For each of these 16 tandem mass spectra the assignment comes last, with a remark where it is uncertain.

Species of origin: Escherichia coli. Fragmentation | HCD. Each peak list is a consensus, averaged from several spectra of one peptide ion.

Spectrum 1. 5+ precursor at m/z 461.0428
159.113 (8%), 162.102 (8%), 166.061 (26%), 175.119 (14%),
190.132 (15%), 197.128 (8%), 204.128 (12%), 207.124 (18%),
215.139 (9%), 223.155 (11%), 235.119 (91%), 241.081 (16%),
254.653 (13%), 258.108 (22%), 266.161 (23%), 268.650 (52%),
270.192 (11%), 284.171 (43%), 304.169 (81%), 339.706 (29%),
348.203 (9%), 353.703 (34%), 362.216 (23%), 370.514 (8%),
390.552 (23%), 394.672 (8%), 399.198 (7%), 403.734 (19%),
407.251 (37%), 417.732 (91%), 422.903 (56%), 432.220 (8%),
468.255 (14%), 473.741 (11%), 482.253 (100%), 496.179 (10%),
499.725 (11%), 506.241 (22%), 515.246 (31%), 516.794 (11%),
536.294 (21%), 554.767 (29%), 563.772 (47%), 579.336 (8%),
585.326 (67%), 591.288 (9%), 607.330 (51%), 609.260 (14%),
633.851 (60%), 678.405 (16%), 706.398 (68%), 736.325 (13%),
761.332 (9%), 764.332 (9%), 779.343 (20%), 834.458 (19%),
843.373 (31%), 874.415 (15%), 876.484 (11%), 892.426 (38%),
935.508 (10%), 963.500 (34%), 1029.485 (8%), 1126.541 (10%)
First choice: RLHEAVQEIVPHLNEHDHK, 99%
Chemical formula: C100H157N33O30 | Order not shown by the fragments: R1-L2, I9-V10, N14-H16, H18-K19
Explained peaks: 284.171 (y2) | 399.198 (y3) | 779.343 (y6) | 892.426 (y7) | 1029.485 (y8) | 515.246 (y8++) | 1126.541 (y9) | 563.772 (y9++) | 270.192 (b2) | 407.251 (b3) | 204.128 (b3++) | 536.294 (b4) | 268.650 (b4++) | 607.330 (b5) | 304.169 (b5++) | 706.398 (b6) | 353.703 (b6++) | 834.458 (b7) | 417.732 (b7++) | 963.500 (b8) | 482.253 (b8++) | 266.161 (y2-H2O) | 761.332 (y6-H2O) | 874.415 (y7-H2O) | 506.241 (y8-H2O++) | 554.767 (y9-H2O++) | 473.741 (b8-NH3++) | 579.336 (a5) | 678.405 (a6) | 935.508 (a8) | 197.128 (int. VP) | 207.124 (int. PH-CO) | 235.119 (int. PH) | 258.108 (int. QE) | 348.203 (int. PHL) | 496.179 (int. NEHD) | 591.288 (int. PHLNE)

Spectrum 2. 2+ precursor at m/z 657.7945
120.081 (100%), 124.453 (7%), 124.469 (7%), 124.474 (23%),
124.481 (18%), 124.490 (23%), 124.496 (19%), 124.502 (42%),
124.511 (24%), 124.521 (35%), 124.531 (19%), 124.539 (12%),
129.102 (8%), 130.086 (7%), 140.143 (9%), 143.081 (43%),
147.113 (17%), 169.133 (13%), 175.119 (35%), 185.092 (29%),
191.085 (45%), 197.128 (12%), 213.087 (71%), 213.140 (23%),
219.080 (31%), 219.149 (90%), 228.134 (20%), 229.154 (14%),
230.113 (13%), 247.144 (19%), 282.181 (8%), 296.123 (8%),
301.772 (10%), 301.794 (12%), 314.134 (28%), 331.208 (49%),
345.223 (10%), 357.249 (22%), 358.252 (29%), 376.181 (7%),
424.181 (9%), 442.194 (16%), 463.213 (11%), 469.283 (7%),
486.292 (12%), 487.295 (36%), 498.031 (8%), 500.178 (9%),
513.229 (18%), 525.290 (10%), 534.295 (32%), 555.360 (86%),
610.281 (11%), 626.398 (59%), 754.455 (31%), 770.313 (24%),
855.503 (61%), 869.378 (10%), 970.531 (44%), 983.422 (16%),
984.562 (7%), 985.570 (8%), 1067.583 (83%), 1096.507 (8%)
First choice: SMLNVC[Carbamidomethyl]FSNDK, 99%
Chemical formula: C54H87N15O19S2 | Order not shown by the fragments: S1-M2, N9-D10
Explained peaks: 147.113 (y1) | 376.181 (y3) | 463.213 (y4) | 610.281 (y5) | 770.313 (y6) | 869.378 (y7) | 983.422 (y8) | 1096.507 (y9) | 219.080 (b2) | 129.102 (y1-H2O) | 130.086 (y1-NH3) | 191.085 (a2) | 120.081 (Imm-F)

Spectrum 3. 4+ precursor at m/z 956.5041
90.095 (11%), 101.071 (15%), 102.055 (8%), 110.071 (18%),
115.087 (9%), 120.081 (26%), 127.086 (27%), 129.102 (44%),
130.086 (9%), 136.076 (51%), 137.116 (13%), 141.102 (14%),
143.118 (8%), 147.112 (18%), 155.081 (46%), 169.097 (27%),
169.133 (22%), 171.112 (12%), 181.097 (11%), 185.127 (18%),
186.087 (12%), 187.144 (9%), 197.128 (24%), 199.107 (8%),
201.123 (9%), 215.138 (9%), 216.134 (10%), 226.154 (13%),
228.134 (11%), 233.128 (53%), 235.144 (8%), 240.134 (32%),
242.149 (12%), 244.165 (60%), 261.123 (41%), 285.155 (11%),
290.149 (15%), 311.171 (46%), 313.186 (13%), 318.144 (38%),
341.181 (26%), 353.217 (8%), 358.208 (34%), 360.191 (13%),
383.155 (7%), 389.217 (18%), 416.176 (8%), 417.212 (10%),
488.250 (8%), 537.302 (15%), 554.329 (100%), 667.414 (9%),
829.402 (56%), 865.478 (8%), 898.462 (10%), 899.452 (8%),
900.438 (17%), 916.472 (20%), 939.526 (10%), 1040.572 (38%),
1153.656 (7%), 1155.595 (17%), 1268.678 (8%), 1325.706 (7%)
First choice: [Acetyl]-SKTIATENAPAAIGPYVQGVDLGNM[Oxidation]IITSGQIPVNPK, 60%
Explained peaks: 147.112 (y1) | 244.165 (y2) | 358.208 (y3) | 554.329 (y5) | 667.414 (y6) | 939.526 (y9) | 1040.572 (y10) | 1153.656 (y11) | 129.102 (y1-H2O) | 130.086 (y1-NH3) | 226.154 (y2-H2O) | 537.302 (y5-NH3) | 898.462 (y17-NH3++) | 240.134 (b2-H2O) | 341.181 (b3-H2O) | 102.055 (a1) | 242.149 (int. AIG) | 285.155 (int. VQG) | 311.171 (int. PVN) | 313.186 (int. AAIG) | 318.144 (int. GPY) | 353.217 (int. PAAI) | 360.191 (int. PYV) | 416.176 (int. ATEN) | 417.212 (int. GPYV) | 488.250 (int. PYVQ) | 101.071 (Imm-Q) | 136.076 (Imm-Y)

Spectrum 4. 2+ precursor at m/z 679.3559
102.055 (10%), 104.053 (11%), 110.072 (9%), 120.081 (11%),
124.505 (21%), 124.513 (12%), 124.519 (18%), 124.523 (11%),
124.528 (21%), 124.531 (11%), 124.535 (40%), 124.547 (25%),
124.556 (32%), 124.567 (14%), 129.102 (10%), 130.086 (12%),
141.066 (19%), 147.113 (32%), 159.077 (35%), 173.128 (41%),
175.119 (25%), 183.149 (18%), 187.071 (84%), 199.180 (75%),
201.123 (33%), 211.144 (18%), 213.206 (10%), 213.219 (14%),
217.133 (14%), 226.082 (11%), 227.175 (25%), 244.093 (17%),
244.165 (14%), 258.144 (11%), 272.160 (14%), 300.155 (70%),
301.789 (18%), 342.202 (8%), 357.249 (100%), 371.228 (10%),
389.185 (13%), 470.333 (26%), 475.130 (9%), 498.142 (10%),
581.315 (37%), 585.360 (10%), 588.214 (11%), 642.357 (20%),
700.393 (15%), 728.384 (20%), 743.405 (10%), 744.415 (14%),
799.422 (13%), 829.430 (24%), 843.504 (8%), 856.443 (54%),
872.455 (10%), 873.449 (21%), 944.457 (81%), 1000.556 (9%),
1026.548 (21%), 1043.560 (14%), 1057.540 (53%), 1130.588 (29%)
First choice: SLMGLGAFPATHR, 99%
Chemical formula: C60H96N18O16S | Order not shown by the fragments: S1-L2, P9-H12
Explained peaks: 175.119 (y1) | 581.315 (y5) | 728.384 (y6) | 799.422 (y7) | 856.443 (y8) | 1026.548 (y10) | 201.123 (b2) | 389.185 (b4) | 173.128 (a2) | 104.053 (Imm-M) | 110.072 (Imm-H) | 120.081 (Imm-F)

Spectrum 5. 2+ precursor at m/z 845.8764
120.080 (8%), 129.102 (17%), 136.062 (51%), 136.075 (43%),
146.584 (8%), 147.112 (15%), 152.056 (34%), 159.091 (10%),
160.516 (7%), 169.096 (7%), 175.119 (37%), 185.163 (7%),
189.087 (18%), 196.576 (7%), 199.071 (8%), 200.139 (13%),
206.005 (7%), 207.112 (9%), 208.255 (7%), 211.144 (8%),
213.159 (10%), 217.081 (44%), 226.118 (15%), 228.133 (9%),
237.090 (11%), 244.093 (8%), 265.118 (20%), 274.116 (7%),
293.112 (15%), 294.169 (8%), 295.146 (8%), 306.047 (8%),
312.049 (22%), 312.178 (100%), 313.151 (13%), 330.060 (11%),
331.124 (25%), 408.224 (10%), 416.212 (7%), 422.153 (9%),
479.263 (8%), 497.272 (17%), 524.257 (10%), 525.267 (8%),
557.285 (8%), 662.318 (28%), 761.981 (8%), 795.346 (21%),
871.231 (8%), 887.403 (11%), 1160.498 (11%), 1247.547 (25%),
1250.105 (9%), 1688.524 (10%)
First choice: SENLSSWEYAPDHR, 99%
Chemical formula: C73H103N21O26 | Order not shown by the fragments: S1-E2, S5-W7, E8-A10, P11-D12
Explained peaks: 175.119 (y1) | 312.178 (y2) | 524.257 (y4) | 887.403 (y7) | 1247.547 (y10) | 217.081 (b2) | 331.124 (b3) | 294.169 (y2-H2O) | 199.071 (b2-H2O) | 189.087 (a2) | 169.096 (int. AP) | 200.139 (int. NL-CO) | 228.133 (int. NL) | 244.093 (int. EN) | 265.118 (int. EY-CO) | 274.116 (int. SW) | 293.112 (int. EY) | 136.075 (Imm-Y) | 159.091 (Imm-W)

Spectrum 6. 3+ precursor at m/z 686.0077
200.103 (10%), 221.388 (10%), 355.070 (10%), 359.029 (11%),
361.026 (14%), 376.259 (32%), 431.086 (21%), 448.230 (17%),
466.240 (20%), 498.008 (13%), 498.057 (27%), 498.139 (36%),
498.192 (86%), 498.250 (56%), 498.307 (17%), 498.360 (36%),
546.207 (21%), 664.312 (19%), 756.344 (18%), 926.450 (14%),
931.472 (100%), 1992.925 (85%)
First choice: S[Phospho]QHLPLVAAQPGIWMAEK, 90%
Chemical formula: C90H143N24O27PS | Order not shown by the fragments: S1-L4, P5-L6, V7-A8, A9-Q10, P11-I13, W14-K18
Explained peaks: 664.312 (y5) | 931.472 (y8) | 466.240 (y8++) | 546.207 (b4) | 756.344 (b6) | 926.450 (b8) | 448.230 (b4-H3PO4)

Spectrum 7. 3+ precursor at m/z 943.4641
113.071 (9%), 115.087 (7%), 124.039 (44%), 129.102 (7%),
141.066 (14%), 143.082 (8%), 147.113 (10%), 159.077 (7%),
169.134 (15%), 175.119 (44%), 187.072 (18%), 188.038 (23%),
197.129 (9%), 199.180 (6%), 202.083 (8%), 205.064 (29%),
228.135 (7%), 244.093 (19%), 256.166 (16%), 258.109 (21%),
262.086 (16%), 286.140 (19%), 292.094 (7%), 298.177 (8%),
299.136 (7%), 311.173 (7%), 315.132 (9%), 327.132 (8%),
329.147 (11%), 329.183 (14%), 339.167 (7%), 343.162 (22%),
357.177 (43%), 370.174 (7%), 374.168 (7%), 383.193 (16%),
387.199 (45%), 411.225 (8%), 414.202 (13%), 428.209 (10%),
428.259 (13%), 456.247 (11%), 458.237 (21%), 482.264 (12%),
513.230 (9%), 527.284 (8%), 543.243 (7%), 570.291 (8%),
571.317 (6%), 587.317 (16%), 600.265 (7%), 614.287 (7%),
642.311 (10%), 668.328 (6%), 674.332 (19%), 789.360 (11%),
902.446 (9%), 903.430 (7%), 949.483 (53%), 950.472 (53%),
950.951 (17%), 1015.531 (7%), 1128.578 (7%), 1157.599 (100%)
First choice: SNPVTGNTC[Carbamidomethyl]DNVKQRAALIDCLAPDR, 90%
Chemical formula: C115H194N38O41S2 | Order not shown by the fragments: S1-N2, V4-R15, P24-D25
Explained peaks: 175.119 (y1) | 387.199 (y3) | 458.237 (y4) | 571.317 (y5) | 674.332 (y6) | 789.360 (y7) | 902.446 (y8) | 1015.531 (y9) | 1157.599 (y11) | 202.083 (b2) | 299.136 (b3) | 370.174 (y3-NH3) | 256.166 (int. AAL) | 298.177 (int. PVT) | 311.173 (int. NPV) | 329.147 (int. DNV) | 374.168 (int. TGNT) | 570.291 (int. PVTGNT)

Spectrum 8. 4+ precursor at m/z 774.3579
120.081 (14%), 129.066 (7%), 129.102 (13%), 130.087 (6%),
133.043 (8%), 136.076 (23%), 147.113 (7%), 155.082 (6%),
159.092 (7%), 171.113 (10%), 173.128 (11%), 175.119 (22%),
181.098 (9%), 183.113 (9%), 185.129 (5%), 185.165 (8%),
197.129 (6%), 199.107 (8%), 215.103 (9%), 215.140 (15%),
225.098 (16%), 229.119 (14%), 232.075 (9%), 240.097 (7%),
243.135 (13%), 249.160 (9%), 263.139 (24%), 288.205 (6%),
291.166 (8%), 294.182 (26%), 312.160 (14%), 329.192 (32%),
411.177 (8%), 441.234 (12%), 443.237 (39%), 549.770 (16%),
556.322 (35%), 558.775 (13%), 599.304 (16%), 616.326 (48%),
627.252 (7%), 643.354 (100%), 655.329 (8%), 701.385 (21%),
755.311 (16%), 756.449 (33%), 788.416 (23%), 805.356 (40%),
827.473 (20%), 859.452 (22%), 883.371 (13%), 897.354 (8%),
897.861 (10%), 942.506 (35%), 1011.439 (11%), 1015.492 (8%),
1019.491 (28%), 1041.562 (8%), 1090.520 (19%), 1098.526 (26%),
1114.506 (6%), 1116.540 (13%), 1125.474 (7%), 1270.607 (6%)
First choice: SHWSEQQQNNDN[Deamidated]GSPTLEVDALSLNPGR, 80%; or SHWSEQQQNN[Deamidated]DNGSPTLEVDALSLNPGR, 15%
Positional isomers that this scan does not fully resolve.
Explained peaks (best match): 175.119 (y1) | 329.192 (y3) | 443.237 (y4) | 556.322 (y5) | 643.354 (y6) | 827.473 (y8) | 942.506 (y9) | 1041.562 (y10) | 225.098 (b2) | 411.177 (b3) | 627.252 (b5) | 755.311 (b6) | 883.371 (b7) | 1011.439 (b8) | 1125.474 (b9) | 897.354 (b16-H2O++) | 897.861 (b16-NH3++) | 155.082 (int. PG) | 171.113 (int. PT-CO) | 181.098 (int. PT-H2O) | 185.129 (int. AL) | 197.129 (int. TL-H2O) | 199.107 (int. PT) | 215.103 (int. VD) | 215.140 (int. TL) | 229.119 (int. EV) | 243.135 (int. LE) | 441.234 (int. PTLE) | 655.329 (int. PTLEVD) | 159.092 (Imm-W)

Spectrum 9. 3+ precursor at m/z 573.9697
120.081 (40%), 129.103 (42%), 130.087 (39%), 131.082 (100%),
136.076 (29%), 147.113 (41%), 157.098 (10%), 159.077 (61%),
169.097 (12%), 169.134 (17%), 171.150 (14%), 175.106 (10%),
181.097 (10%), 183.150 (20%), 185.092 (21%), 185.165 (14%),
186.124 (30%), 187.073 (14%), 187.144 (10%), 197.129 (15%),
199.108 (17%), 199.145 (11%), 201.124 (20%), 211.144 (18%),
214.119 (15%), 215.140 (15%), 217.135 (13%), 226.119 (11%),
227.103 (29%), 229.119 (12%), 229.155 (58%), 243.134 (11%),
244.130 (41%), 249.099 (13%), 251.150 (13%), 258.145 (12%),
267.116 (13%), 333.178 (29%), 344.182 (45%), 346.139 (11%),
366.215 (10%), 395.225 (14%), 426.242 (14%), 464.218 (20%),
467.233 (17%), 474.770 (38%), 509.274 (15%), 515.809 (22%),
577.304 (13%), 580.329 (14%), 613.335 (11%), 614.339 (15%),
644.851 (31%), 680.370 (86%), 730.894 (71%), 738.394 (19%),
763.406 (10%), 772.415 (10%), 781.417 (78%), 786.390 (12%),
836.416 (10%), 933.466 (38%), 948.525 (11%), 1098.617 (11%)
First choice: SATTAEELRALLMGEK, 99%
Chemical formula: C72H126N20O26S | Order not shown by the fragments: S1-A2, L8-L11, G14-E15
Explained peaks: 147.113 (y1) | 333.178 (y3) | 464.218 (y4) | 577.304 (y5) | 515.809 (y9++) | 580.329 (y10++) | 644.851 (y11++) | 680.370 (y12++) | 730.894 (y13++) | 781.417 (y14++) | 159.077 (b2) | 129.103 (y1-H2O) | 130.087 (y1-NH3) | 258.145 (y2-H2O) | 772.415 (y14-H2O++) | 131.082 (a2) | 187.073 (int. GE) | 215.140 (int. EL-CO) | 243.134 (int. EL)

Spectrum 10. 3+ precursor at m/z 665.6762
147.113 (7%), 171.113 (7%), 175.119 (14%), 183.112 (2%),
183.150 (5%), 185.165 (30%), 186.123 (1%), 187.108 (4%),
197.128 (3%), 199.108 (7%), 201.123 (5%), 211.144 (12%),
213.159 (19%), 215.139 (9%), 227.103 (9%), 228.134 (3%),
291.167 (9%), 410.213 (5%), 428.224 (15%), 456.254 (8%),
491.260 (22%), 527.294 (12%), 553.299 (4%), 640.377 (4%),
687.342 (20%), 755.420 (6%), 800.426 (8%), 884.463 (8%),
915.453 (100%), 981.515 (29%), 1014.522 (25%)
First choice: RGIEGSSLDVPEN[Deamidated]IVHSGK, 99%
Chemical formula: C84H139N25O31 | Order not shown by the fragments: R1-E4, G5-S7, P11-N13, S17-G18
Explained peaks: 147.113 (y1) | 291.167 (y3) | 428.224 (y4) | 527.294 (y5) | 640.377 (y6) | 456.254 (b4) | 687.342 (b7) | 800.426 (b8) | 915.453 (b9) | 1014.522 (b10) | 186.123 (y2-H2O) | 187.108 (y2-NH3) | 410.213 (y4-H2O) | 171.113 (int. GI) | 183.112 (int. SL-H2O) | 185.165 (int. IV-CO) | 197.128 (int. VP) | 199.108 (int. PE-CO) | 201.123 (int. SL) | 213.159 (int. IV) | 227.103 (int. PE)

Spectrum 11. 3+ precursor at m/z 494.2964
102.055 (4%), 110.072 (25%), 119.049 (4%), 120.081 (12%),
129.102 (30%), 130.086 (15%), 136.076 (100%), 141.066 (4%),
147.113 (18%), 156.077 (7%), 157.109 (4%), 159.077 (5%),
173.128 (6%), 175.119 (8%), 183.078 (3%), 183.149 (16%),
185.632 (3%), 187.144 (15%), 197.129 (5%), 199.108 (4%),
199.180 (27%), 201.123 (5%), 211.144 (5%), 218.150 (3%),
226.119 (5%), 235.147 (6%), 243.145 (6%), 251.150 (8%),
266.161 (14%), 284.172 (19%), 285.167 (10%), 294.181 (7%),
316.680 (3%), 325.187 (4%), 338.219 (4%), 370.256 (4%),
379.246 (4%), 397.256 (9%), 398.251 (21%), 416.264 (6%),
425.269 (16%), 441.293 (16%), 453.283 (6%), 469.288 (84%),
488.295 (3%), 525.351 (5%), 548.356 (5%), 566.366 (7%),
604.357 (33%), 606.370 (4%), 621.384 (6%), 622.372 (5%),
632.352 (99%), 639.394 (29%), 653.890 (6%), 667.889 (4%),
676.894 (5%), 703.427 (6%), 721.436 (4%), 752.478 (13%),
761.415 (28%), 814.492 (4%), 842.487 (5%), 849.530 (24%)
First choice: RQLAYPINKLHK, 99%
Chemical formula: C68H113N21O16 | Order not shown by the fragments: R1-Q2
Explained peaks: 147.113 (y1) | 284.172 (y2) | 397.256 (y3) | 525.351 (y4) | 639.394 (y5) | 752.478 (y6) | 849.530 (y7) | 425.269 (y7++) | 285.167 (b2) | 398.251 (b3) | 469.288 (b4) | 235.147 (b4++) | 632.352 (b5) | 316.680 (b5++) | 842.487 (b7) | 667.889 (b11++) | 129.102 (y1-H2O) | 130.086 (y1-NH3) | 266.161 (y2-H2O) | 379.246 (y3-H2O) | 622.372 (y5-NH3) | 370.256 (a3) | 441.293 (a4) | 604.357 (a5) | 814.492 (a7) | 488.295 (p-H2O+++) | 183.149 (int. PI-CO) | 211.144 (int. PI) | 243.145 (int. NK) | 251.150 (int. LH) | 325.187 (int. PIN) | 453.283 (int. PINK) | 566.366 (int. PINKL) | 703.427 (int. PINKLH) | 110.072 (Imm-H) | 136.076 (Imm-Y)

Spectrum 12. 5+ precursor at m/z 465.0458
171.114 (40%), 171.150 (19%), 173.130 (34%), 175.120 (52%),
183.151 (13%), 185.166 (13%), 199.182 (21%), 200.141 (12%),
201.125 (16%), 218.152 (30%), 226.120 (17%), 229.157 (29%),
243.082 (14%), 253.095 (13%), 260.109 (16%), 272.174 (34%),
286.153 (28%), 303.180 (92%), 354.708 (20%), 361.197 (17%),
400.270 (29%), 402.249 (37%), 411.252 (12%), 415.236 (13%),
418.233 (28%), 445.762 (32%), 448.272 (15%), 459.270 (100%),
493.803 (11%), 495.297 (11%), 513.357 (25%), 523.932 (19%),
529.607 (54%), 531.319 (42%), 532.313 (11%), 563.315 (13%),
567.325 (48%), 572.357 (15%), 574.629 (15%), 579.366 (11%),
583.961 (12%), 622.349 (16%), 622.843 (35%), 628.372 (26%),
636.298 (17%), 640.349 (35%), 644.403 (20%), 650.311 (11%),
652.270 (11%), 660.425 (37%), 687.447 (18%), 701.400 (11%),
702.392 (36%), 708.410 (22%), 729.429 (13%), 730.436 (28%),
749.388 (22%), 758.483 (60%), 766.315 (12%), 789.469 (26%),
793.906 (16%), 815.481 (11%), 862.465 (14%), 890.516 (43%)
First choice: SLKHIEINGDNLHDYLGVQR, 99%
Chemical formula: C101H161N31O32 | Order not shown by the fragments: S1-L2, K3-I5, N8-D14
Explained peaks: 175.120 (y1) | 303.180 (y2) | 402.249 (y3) | 459.270 (y4) | 572.357 (y5) | 201.125 (b2) | 579.366 (b5) | 708.410 (b6) | 354.708 (b6++) | 411.252 (b7++) | 793.906 (b14++) | 529.607 (b14+++) | 583.961 (b15+++) | 286.153 (y2-NH3) | 448.272 (b4-H2O) | 173.130 (a2)

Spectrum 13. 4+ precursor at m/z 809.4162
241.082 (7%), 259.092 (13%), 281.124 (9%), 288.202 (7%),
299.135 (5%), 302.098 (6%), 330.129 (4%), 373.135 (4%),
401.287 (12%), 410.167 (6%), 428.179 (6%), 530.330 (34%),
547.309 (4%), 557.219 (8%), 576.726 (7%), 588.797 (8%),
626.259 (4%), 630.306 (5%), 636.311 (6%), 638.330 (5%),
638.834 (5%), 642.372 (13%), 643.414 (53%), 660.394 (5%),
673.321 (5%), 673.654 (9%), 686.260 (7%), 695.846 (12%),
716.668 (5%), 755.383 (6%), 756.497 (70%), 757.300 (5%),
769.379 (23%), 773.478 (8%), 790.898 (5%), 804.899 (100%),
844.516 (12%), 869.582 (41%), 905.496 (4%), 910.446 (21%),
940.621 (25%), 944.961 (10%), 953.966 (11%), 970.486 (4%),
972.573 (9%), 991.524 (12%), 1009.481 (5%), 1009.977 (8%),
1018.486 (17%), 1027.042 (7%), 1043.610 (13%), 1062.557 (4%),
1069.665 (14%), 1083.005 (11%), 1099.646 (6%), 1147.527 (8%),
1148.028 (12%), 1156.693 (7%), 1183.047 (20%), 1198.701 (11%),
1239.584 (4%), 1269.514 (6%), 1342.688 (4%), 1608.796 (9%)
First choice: RWVSLPGEGGHVDFAPN[Deamidated]SEEEAIILEILR, 99%
Chemical formula: C145H224N38O46 | Order not shown by the fragments: R1-L5, P6-H11, P16-E19, L28-R29
Explained peaks: 288.202 (y2) | 401.287 (y3) | 530.330 (y4) | 643.414 (y5) | 756.497 (y6) | 869.582 (y7) | 940.621 (y8) | 1069.665 (y9) | 1198.701 (y10) | 642.372 (b5) | 588.797 (b11++) | 638.330 (b12++) | 695.846 (b13++) | 769.379 (b14++) | 1608.796 (b15) | 804.899 (b15++) | 1148.028 (b21++) | 1009.977 (b19-H2O++) | 241.082 (int. EE-H2O) | 259.092 (int. EE) | 330.129 (int. EEA) | 638.834 (b12++ iso1)

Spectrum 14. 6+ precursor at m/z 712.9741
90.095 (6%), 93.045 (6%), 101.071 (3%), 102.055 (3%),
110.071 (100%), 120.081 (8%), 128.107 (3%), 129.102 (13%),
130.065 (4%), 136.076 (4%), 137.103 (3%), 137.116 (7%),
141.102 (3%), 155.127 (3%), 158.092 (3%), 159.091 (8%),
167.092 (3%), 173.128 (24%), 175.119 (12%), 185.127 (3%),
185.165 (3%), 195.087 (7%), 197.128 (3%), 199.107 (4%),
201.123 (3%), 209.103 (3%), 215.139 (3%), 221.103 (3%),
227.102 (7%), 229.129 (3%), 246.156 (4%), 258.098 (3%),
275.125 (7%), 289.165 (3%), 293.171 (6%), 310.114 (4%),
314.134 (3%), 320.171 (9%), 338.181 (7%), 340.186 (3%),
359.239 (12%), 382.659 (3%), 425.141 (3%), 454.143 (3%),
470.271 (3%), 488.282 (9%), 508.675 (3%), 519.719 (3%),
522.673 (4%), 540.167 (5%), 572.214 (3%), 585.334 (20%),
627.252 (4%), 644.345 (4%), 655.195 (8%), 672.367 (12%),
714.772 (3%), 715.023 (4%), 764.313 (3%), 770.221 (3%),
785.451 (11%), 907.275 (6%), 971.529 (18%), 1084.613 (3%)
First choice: SIHDDDDDHDHAEKSDEDHHHGDFNMHLWLSPEIAR, 90%
Chemical formula: C180H254N56O65S | Order not shown by the fragments: S1-I2, D4-H27
Explained peaks: 175.119 (y1) | 246.156 (y2) | 359.239 (y3) | 488.282 (y4) | 585.334 (y5) | 293.171 (y5++) | 672.367 (y6) | 785.451 (y7) | 971.529 (y8) | 1084.613 (y9) | 201.123 (b2) | 338.181 (b3) | 158.092 (y1-NH3) | 229.129 (y2-NH3) | 470.271 (y4-H2O) | 320.171 (b3-H2O) | 173.128 (a2) | 167.092 (int. HG-CO) | 185.127 (int. IA) | 195.087 (int. HG) | 199.107 (int. PE-CO) | 209.103 (int. HA) | 227.102 (int. PE) | 275.125 (int. HH) | 310.114 (int. HGD) | 314.134 (int. SPE) | 340.186 (int. PEI) | 102.055 (Imm-E) | 110.071 (Imm-H) | 120.081 (Imm-F) | 159.091 (Imm-W)

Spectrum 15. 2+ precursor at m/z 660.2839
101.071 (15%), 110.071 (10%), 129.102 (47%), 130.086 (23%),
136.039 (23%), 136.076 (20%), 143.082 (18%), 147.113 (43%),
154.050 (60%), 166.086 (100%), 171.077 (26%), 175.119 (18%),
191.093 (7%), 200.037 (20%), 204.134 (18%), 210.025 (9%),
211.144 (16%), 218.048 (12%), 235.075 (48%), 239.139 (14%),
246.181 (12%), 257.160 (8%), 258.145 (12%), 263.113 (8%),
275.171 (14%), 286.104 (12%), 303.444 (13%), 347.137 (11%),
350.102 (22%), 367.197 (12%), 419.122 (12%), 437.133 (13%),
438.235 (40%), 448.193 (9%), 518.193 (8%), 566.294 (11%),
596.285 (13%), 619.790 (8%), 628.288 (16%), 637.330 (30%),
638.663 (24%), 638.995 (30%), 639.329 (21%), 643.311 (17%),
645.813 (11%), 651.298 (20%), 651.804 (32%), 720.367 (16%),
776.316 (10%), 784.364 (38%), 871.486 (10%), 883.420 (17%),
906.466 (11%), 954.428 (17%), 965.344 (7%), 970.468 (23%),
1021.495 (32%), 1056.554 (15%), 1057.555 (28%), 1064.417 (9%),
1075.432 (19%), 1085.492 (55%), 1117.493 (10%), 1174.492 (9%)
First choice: SM[Oxidation]DSVM[Oxidation]AQYQK, 99%
Chemical formula: C53H86N14O21S2 | Order not shown by the fragments: S1-M2
Explained peaks: 147.113 (y1) | 275.171 (y2) | 438.235 (y3) | 566.294 (y4) | 637.330 (y5) | 784.364 (y6) | 970.468 (y8) | 1085.492 (y9) | 235.075 (b2) | 350.102 (b3) | 437.133 (b4) | 129.102 (y1-H2O) | 130.086 (y1-NH3) | 257.160 (y2-H2O) | 258.145 (y2-NH3) | 720.367 (y6-CH4SO) | 906.466 (y8-CH4SO) | 1021.495 (y9-CH4SO) | 171.077 (b2-CH4SO) | 286.104 (b3-CH4SO) | 419.122 (b4-H2O) | 518.193 (b5-H2O) | 628.288 (p-CH4SO++) | 347.137 (int. M[Oxidation]AQ) | 101.071 (Imm-Q) | 136.076 (Imm-Y)

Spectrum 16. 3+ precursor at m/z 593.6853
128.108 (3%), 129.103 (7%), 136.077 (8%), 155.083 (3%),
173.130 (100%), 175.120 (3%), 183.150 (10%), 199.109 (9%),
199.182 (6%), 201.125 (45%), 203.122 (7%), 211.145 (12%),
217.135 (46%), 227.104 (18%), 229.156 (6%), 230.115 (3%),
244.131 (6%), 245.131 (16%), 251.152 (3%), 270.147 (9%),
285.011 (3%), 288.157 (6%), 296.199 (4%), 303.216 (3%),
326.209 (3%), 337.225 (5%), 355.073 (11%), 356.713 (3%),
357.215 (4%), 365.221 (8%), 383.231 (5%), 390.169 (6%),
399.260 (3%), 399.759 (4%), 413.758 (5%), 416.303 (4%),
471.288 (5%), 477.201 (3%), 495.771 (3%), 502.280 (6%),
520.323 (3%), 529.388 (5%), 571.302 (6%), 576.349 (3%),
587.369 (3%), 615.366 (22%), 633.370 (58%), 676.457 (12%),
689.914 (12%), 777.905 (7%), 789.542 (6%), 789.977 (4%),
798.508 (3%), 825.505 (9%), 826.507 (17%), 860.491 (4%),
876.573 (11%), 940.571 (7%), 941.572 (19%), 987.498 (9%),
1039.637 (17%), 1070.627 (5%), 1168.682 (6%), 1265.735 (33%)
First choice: SLSLLPEYSLFILRK, 99%
Chemical formula: C85H139N19O22 | Order not shown by the fragments: S1-L2, R14-K15
Explained peaks: 303.216 (y2) | 416.303 (y3) | 529.388 (y4) | 676.457 (y5) | 789.542 (y6) | 876.573 (y7) | 1039.637 (y8) | 520.323 (y8++) | 1168.682 (y9) | 1265.735 (y10) | 633.370 (y10++) | 689.914 (y11++) | 789.977 (y13++) | 201.125 (b2) | 288.157 (b3) | 129.103 (y1-H2O) | 270.147 (b3-H2O) | 383.231 (b4-H2O) | 173.130 (a2) | 183.150 (int. LP-CO) | 199.109 (int. PE-CO) | 211.145 (int. LP) | 227.104 (int. PE) | 390.169 (int. PEY) | 477.201 (int. PEYS) | 136.077 (Imm-Y)